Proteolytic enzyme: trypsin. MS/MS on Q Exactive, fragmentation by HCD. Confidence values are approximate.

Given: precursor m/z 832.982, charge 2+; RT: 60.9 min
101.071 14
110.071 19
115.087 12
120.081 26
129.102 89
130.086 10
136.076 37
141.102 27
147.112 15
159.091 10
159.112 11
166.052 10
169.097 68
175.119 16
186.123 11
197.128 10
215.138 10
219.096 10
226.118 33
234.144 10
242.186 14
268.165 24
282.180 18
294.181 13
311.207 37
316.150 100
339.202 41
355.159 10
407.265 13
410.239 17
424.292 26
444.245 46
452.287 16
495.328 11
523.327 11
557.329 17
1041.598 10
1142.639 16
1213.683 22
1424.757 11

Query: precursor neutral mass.
By the relation M = (m/z − 1.00728) × 2, M is 1663.949 Da.

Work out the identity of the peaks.
y2 +AE	219.096
y3 +P	316.150
y4 +K	444.245
y5 +L	557.329
y10	1041.598
y11 +T	1142.639
y12 +A	1213.683
b3 +LGP	268.165
b4 +A	339.202
b5 +L	452.287
b6 +A	523.327
a4	311.207
a5	424.292
a6	495.328
int(GPA)	226.118
int(PAL)	282.180

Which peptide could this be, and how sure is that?
LGPALATGNTIVLKPAE
Certainty: almost certain, 99%
Lower-ranked matches: none

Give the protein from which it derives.
aldehyde dehydrogenase (NAD(+)) (Q4QPQ0), residues 242 to 258; it is shared, with other genes numbering 1.